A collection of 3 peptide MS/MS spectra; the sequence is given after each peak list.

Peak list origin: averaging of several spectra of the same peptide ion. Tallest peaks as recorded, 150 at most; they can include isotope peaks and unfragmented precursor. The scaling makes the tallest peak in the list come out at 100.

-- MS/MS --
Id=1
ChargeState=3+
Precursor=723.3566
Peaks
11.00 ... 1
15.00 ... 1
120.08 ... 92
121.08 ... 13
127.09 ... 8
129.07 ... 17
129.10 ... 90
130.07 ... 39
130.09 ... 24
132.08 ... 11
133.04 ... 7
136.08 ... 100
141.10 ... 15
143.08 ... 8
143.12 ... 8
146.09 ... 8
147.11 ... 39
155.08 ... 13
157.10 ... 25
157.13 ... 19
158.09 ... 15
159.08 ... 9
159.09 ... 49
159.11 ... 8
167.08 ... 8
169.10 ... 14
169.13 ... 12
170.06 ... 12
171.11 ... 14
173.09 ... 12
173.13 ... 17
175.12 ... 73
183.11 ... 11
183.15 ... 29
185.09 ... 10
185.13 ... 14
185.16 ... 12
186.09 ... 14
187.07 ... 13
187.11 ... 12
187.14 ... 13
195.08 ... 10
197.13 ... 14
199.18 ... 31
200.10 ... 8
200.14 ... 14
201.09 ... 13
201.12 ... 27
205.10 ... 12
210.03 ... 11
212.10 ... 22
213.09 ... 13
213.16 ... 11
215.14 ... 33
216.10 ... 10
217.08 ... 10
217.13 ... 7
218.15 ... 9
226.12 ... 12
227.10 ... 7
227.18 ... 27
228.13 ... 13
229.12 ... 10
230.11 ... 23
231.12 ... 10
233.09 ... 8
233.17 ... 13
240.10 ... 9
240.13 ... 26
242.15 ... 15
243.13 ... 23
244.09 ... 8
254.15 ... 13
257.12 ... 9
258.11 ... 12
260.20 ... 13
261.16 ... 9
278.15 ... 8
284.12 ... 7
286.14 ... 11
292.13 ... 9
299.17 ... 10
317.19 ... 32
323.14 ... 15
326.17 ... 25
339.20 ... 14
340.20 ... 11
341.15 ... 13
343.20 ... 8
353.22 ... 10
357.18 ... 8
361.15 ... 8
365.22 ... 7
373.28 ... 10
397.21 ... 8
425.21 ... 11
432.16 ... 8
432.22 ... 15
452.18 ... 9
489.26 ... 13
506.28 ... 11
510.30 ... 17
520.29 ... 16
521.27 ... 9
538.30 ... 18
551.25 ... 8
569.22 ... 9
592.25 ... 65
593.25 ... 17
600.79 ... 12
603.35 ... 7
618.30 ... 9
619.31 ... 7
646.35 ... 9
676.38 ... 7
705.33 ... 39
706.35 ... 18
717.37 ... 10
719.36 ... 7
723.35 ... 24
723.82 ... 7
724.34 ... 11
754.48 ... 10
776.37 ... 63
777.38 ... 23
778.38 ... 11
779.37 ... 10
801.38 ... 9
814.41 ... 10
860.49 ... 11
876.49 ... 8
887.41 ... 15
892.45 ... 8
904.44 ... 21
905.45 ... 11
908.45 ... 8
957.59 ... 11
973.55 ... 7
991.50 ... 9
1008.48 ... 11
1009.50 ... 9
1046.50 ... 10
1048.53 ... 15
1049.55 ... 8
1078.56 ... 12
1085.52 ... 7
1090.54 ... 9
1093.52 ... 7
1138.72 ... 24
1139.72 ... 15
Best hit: Q(-17.03)KQGIPLDAGSWQAIC(+57.02)DAAR (high, 99%)
Cleavages seen: 11 of 19
Fragment assignments: 133.04 is imm. C(cam), 158.09 is y_1-NH3, 159.09 is imm. W, 175.12 is y_1, 216.10 is int AGS, 240.13 is b_2, 244.09 is int DAG, 258.11 is int DAA, 299.17 is int QGI, 317.19 is y_3, 326.17 is int PLD, 340.20 is a_3, 357.18 is int LDAG, 397.21 is int PLDA, 425.21 is b_4, 432.22 is y_4, 510.30 is a_5, 520.29 is b_5-H2O, 521.27 is b_5-NH3, 538.30 is b_5, 592.25 is y_5, 593.25 is y_5 isotope, 705.33 is y_6, 706.35 is y_6 isotope, 723.35 is p(3+), 776.37 is y_7, 777.38 is y_7 isotope, 778.38 is y_7 2nd isotope, 779.37 is y_7 3rd isotope, 887.41 is y_8-NH3, 904.44 is y_8, 905.45 is y_8 isotope, 1078.56 is b_11

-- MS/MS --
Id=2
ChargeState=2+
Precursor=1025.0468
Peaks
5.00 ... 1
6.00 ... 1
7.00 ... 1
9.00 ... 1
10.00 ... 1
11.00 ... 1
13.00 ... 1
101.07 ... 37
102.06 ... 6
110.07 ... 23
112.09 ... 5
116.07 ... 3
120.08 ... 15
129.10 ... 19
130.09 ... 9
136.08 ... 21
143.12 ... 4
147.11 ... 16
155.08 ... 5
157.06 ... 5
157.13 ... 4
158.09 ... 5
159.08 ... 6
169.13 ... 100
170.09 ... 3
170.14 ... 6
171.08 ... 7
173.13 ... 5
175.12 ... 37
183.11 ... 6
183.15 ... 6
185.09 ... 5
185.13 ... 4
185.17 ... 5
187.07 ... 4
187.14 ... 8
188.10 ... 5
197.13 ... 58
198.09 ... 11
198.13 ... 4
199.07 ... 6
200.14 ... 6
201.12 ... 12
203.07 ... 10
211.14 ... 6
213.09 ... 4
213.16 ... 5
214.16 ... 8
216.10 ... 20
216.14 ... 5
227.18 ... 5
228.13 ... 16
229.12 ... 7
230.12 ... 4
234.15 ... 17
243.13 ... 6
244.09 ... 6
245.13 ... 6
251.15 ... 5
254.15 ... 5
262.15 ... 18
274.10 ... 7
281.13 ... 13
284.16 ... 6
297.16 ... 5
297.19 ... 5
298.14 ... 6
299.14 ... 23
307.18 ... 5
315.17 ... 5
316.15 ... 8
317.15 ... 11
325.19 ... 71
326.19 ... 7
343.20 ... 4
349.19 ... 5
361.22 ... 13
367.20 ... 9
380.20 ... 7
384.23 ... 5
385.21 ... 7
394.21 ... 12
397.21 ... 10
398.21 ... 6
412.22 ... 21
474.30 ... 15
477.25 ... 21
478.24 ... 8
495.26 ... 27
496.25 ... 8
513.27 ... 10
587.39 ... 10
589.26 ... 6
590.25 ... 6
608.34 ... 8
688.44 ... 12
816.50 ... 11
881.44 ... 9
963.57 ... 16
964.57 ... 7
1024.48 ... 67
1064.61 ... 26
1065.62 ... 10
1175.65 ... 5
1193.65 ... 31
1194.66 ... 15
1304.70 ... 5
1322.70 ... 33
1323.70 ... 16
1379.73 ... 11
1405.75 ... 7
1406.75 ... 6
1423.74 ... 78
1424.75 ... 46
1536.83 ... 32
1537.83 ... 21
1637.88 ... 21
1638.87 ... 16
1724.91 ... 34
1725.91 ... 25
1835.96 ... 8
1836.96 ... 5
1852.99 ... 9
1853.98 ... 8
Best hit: PVQSTITEETFQTLLVSR (high, 99%)
Cleavages seen: 16 of 17
Fragment assignments: 101.07 is imm. Q, 102.06 is imm. E, 112.09 is imm. R-NH3, 120.08 is imm. F, 158.09 is y_1-NH3, 169.13 is a_2, 170.14 is a_2 isotope, 175.12 is y_1, 185.17 is int LV-CO, 188.10 is int QS-CO, 197.13 is b_2, 198.09 is int QS-H2O, 198.13 is b_2 isotope, 200.14 is int VQ-CO, 213.16 is int LV, 216.10 is int QS, 227.18 is int LL, 228.13 is int VQ, 230.12 is int QT, 245.13 is y_2-NH3, 262.15 is y_2, 297.16 is int VQS-H2O, 297.19 is a_3, 299.14 is int QST-H2O, 307.18 is b_3-H2O, 315.17 is int VQS, 317.15 is int QST, 325.19 is b_3, 326.19 is b_3 isotope, 343.20 is int QTL, 361.22 is y_3, 384.23 is a_4, 394.21 is b_4-H2O, 412.22 is b_4, 474.30 is y_4, 478.24 is int TFQT, 495.26 is b_5-H2O, 513.27 is b_5, 587.39 is y_5, 608.34 is b_6-H2O, 688.44 is y_6, 816.50 is y_7, 963.57 is y_8, 964.57 is y_8 isotope, 1064.61 is y_9, 1065.62 is y_9 isotope, 1175.65 is y_10-H2O, 1193.65 is y_10, 1194.66 is y_10 isotope, 1304.70 is y_11-H2O, 1322.70 is y_11, 1323.70 is y_11 isotope, 1405.75 is y_12-H2O, 1406.75 is y_12-H2O isotope, 1423.74 is y_12, 1424.75 is y_12 isotope, 1536.83 is y_13, 1537.83 is y_13 isotope, 1637.88 is y_14, 1638.87 is y_14 isotope, 1724.91 is y_15, 1725.91 is y_15 isotope, 1835.96 is y_16-NH3, 1836.96 is y_16-NH3 isotope

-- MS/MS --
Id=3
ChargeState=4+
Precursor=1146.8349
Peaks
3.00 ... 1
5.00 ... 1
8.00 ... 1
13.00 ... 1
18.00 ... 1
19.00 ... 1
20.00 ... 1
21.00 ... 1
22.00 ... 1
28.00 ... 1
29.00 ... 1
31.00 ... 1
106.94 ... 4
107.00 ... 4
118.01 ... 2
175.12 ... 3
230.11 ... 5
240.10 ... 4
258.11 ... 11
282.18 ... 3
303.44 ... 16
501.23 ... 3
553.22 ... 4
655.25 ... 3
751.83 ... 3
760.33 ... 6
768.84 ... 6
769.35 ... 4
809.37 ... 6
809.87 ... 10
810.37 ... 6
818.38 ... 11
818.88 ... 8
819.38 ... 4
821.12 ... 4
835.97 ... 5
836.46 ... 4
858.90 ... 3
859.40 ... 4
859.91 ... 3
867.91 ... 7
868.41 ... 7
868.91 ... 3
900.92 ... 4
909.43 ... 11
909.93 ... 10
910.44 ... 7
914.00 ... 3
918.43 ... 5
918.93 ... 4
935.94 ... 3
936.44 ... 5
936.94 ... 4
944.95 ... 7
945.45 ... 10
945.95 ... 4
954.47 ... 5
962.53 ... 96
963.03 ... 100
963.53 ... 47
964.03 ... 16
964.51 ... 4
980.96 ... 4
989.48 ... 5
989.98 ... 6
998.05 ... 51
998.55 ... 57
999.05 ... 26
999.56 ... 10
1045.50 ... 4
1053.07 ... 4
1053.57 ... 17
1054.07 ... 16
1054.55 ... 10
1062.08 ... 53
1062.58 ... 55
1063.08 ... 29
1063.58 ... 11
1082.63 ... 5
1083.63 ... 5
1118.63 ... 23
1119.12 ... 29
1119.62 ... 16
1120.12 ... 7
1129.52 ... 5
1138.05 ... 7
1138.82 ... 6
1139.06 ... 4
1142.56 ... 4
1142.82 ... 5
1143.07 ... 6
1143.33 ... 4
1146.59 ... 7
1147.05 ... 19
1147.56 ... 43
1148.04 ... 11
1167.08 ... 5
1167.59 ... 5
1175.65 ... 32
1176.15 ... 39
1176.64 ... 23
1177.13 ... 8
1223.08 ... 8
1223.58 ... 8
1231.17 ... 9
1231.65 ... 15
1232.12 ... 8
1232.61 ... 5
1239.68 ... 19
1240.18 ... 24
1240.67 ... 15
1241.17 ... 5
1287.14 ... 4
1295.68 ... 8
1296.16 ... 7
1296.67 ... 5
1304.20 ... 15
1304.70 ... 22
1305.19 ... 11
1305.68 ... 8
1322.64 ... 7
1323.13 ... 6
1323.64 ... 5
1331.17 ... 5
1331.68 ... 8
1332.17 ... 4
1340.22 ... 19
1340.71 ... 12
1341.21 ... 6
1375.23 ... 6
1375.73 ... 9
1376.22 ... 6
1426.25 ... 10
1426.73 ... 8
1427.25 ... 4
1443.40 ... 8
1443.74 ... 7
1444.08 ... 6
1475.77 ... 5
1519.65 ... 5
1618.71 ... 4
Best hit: QEPTDTPVSHDDTIVVTAAEQNLQAPGVSTITADEIRKNPVAR (fairly high, 90%)
Cleavages seen: 16 of 42
Fragment assignments: 175.12 is y_1, 230.11 is a_2, 240.10 is b_2-H2O, 258.11 is b_2, 553.22 is b_5-H2O, 655.25 is b_6-NH3, 760.33 is b_14-NH3(2+), 768.84 is b_14(2+), 769.35 is b_14(2+) isotope, 809.37 is b_15-H2O(2+), 809.87 is b_15-NH3(2+), 810.37 is b_15-NH3(2+) isotope, 818.38 is b_15(2+), 818.88 is b_15(2+) isotope, 819.38 is b_15(2+) 2nd isotope, 835.97 is y_15(2+), 836.46 is y_15(2+) isotope, 858.90 is b_16-H2O(2+), 859.40 is b_16-NH3(2+), 859.91 is b_16-NH3(2+) isotope, 867.91 is b_16(2+), 868.41 is b_16(2+) isotope, 868.91 is b_16(2+) 2nd isotope, 909.43 is b_17-H2O(2+), 909.93 is b_17-H2O(2+) isotope, 910.44 is b_17-H2O(2+) 2nd isotope, 914.00 is y_17(2+), 918.43 is b_17(2+), 918.93 is b_17(2+) isotope, 944.95 is b_18-H2O(2+), 945.45 is b_18-NH3(2+), 945.95 is b_18-NH3(2+) isotope, 962.53 is y_18(2+), 963.03 is y_18(2+) isotope, 963.53 is y_18(2+) 2nd isotope, 964.03 is y_18(2+) 3rd isotope, 980.96 is b_19-NH3(2+), 989.48 is b_19(2+), 989.98 is b_19(2+) isotope, 998.05 is y_19(2+), 998.55 is y_19(2+) isotope, 999.05 is y_19(2+) 2nd isotope, 999.56 is y_19(2+) 3rd isotope, 1045.50 is b_20-NH3(2+), 1053.07 is y_20-H2O(2+), 1053.57 is y_20-NH3(2+), 1054.07 is y_20-NH3(2+) isotope, 1062.08 is y_20(2+), 1062.58 is y_20(2+) isotope, 1063.08 is y_20(2+) 2nd isotope, 1063.58 is y_20(2+) 3rd isotope, 1082.63 is y_9, 1083.63 is y_9 isotope, 1118.63 is y_21(2+), 1119.12 is y_21(2+) isotope, 1119.62 is y_21(2+) 2nd isotope, 1120.12 is y_21(2+) 3rd isotope, 1142.56 is p-NH3(4+), 1142.82 is p-NH3(4+) isotope, 1143.07 is p-NH3(4+) 2nd isotope, 1143.33 is p-NH3(4+) 3rd isotope, 1175.65 is y_22(2+), 1176.15 is y_22(2+) isotope, 1176.64 is y_22(2+) 2nd isotope, 1177.13 is y_22(2+) 3rd isotope, 1223.08 is b_23-NH3(2+), 1223.58 is b_23-NH3(2+) isotope, 1231.17 is y_23-NH3(2+), 1231.65 is y_23-NH3(2+) isotope, 1239.68 is y_23(2+), 1240.18 is y_23(2+) isotope, 1240.67 is y_23(2+) 2nd isotope, 1241.17 is y_23(2+) 3rd isotope, 1295.68 is y_24-NH3(2+), 1296.16 is y_24-NH3(2+) isotope, 1296.67 is y_24-NH3(2+) 2nd isotope, 1304.20 is y_24(2+), 1304.70 is y_24(2+) isotope, 1305.19 is y_24(2+) 2nd isotope, 1305.68 is y_24(2+) 3rd isotope, 1322.64 is b_25-NH3(2+), 1323.13 is b_25-NH3(2+) isotope, 1323.64 is b_25-NH3(2+) 2nd isotope, 1375.23 is y_26(2+), 1375.73 is y_26(2+) isotope, 1376.22 is y_26(2+) 2nd isotope, 1519.65 is b_14-NH3, 1618.71 is b_15-NH3

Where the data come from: The sample was obtained from Escherichia coli. Dissociation method: HCD.